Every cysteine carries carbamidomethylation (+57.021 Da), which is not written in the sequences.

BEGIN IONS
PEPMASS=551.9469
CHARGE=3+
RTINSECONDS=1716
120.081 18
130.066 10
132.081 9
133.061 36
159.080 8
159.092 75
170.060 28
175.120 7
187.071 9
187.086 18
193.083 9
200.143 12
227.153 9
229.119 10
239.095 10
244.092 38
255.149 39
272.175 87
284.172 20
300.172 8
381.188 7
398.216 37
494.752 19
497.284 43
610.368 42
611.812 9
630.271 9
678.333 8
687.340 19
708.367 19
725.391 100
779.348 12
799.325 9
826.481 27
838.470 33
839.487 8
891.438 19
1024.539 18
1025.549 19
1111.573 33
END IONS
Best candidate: WIDQSGEIDIVNHK, 0.99
Intensity explained: 65%
Backbone bonds with an ion: 9 of 13
Protein match: Oxysterol-binding protein 1 (OSBP, P22059)
Stretches of unproven order: W1-I2, D3-Q4, G6-E7, H13-K14
Assigned peaks: 284.172 is y2 | 398.216 is y3 | 497.284 is y4 | 610.368 is y5 | 725.391 is y6 | 838.470 is y7 | 1024.539 is y9 | 1111.573 is y10 | 300.172 is b2 | 381.188 is y3-NH3 | 708.367 is y6-NH3 | 611.812 is y11-NH3 2+ | 799.325 is b7-NH3 | 272.175 is a2 | 187.071 is internal-GE | 229.119 is internal-ID | 244.092 is internal-DQ | 159.092 is immonium W | 1025.549 is y9 isotope

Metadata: organism=Homo sapiens. The technique used to fragment the peptides was HCD.